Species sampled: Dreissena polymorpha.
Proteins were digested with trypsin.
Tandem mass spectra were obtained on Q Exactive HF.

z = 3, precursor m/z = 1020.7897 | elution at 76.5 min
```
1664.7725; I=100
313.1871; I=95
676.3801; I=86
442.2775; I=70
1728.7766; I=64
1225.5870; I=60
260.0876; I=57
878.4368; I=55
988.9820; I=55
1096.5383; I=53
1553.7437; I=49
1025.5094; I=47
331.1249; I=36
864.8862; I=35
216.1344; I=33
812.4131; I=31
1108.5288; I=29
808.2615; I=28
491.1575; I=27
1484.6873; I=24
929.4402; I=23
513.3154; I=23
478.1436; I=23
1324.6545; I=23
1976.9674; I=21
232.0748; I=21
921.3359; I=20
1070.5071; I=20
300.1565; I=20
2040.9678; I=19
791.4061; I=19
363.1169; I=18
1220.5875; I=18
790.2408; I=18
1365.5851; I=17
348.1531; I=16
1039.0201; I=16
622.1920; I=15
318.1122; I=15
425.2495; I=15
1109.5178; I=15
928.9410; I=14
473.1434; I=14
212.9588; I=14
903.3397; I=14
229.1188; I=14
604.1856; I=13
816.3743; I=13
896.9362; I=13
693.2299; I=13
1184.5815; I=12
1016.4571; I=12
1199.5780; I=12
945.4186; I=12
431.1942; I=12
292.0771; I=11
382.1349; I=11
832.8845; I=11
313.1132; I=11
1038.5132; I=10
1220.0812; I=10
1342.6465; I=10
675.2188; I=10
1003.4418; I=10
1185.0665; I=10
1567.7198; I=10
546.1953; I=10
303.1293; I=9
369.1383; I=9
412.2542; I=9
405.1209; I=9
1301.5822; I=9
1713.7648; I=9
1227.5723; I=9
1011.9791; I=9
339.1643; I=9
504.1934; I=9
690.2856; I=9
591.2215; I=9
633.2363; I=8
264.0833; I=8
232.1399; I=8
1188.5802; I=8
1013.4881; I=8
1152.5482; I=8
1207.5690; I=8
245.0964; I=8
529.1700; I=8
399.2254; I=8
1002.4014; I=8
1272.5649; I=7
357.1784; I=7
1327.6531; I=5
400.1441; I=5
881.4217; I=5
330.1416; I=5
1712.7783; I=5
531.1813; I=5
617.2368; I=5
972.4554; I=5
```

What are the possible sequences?
SGDAC[Carbamidomethyl]MADLVPSKPM[Oxidation]C[Carbamidomethyl]VEAFSDYAPLGR
Chance of being right: 99%

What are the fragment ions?
1664.7725 [y(15)-CH4SO], 313.1871 [internal-PSK], 676.3801 [y(6)], 442.2775 [y(4)], 1728.7766 [y(15)], 1225.5870 [y(11)], 260.0876 [b(3)], 878.4368 [y(8)], 1096.5383 [y(10)], 1025.5094 [y(9)], 331.1249 [b(4)], 864.8862 [y(15) 2+], 216.1344 [internal-SK], 808.2615 [b(8)], 491.1575 [b(5)], 1484.6873 [y(13)], 929.4402 [y(16) 2+ M+1], 513.3154 [y(5)], 478.1436 [internal-DAC[Carbamidomethyl]M], 1324.6545 [y(12)], 1976.9674 [y(18)-CH4SO], 232.0748 [internal-AC[Carbamidomethyl]], 921.3359 [b(9)], 1070.5071 [y(19) 2+], 300.1565 [internal-ADL], 2040.9678 [y(18)], 791.4061 [y(7)], 363.1169 [internal-AC[Carbamidomethyl]M], 1220.5875 [y(22) 2+ M+1], 790.2408 [b(8)-H2O], 348.1531 [internal-EAF], 1039.0201 [y(19)-CH4SO 2+ M+1], 622.1920 [b(6)], 318.1122 [internal-MAD], 425.2495 [y(4)-NH3], 928.9410 [y(16) 2+], 473.1434 [b(5)-H2O], 903.3397 [b(9)-H2O], 229.1188 [internal-DL], 604.1856 [b(6)-H2O], 816.3743 [y(14) 2+], 896.9362 [y(16)-CH4SO 2+], 693.2299 [b(7)], 1184.5815 [y(21) 2+], 431.1942 [internal-MADL], 292.0771 [internal-C[Carbamidomethyl]M], 313.1132 [b(4)-H2O], 1038.5132 [y(19)-CH4SO 2+], 1220.0812 [y(22) 2+], 675.2188 [b(7)-H2O], 1567.7198 [y(14)-CH4SO], 303.1293 [a(4)], 412.2542 [internal-VPSK], 1011.9791 [y(18)-H2O 2+], 504.1934 [internal-PM[Oxidation]C[Carbamidomethyl]V], 633.2363 [internal-PM[Oxidation]C[Carbamidomethyl]VE], 264.0833 [internal-C[Carbamidomethyl]M-CO], 232.1399 [y(2)], 1207.5690 [y(11)-H2O], 245.0964 [internal-PM[Oxidation]], 399.2254 [internal-ADLV], 1002.4014 [b(10)-H2O], 972.4554 [y(17) 2+]

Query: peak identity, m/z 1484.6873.
The identity of the m/z 1484.6873 peak is y(13): the last 13 residues (CVEAFSDYAPLGR), charge 1+.

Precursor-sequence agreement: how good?
Calc. m/z 1020.7905, error -0.8 ppm.

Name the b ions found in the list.
b3, b4, b5, b6, b7, b8 and b9.